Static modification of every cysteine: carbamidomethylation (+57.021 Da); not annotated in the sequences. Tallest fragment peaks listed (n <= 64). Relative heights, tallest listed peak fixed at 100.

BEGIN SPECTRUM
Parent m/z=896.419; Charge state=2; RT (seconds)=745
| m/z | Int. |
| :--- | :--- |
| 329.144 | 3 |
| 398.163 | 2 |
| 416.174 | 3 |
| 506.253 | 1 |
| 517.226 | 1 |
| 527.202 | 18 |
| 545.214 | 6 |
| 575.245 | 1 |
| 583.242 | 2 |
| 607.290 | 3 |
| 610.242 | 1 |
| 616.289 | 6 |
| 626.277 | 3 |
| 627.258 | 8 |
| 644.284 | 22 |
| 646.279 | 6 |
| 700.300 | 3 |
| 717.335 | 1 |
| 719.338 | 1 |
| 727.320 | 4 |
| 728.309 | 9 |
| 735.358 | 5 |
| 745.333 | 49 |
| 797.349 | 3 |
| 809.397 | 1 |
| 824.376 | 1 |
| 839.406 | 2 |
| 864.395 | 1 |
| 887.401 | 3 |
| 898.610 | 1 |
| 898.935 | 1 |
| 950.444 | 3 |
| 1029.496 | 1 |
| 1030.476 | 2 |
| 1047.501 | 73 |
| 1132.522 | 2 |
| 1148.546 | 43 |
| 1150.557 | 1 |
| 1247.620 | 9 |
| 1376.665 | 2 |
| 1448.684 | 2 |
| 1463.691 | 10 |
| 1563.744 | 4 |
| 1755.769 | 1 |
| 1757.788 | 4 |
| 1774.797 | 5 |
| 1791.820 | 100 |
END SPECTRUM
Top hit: DNVSEVTPSQGATNGSTK
How sure: 0.90
Modified residues: none | Calculated mass: 1790.8282 Da | Matched intensity: 89% | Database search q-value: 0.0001 | Protein's organism: Periconia digitata | Specificity: one end was not made by the enzyme | Order not shown by the fragments: D1-V3, S9-Q10, G11-T13, N14-K18
Peak identities: {"506.253": "y5", "735.358": "y8", "950.444": "y10", "1047.501": "y11", "1148.546": "y12", "1247.620": "y13", "1376.665": "y14", "1463.691": "y15", "329.144": "b3", "416.174": "b4", "545.214": "b5", "644.284": "b6", "745.333": "b7", "1029.496": "y11-H2O", "1030.476": "y11-NH3", "398.163": "b4-H2O", "527.202": "b5-H2O", "626.277": "b6-H2O", "627.258": "b6-NH3", "727.320": "b7-H2O", "728.309": "b7-NH3", "824.376": "b8-H2O", "616.289": "a6", "717.335": "a7", "887.401": "precursor-H2O^2", "1791.820": "precursor"}

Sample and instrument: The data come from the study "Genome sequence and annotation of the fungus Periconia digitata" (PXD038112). The sample is from Periconia digitata. Sample conditions: strain: Y3 (CNCM I-4278); material: mycelium. enzyme=trypsin. Run on timsTOF Pro.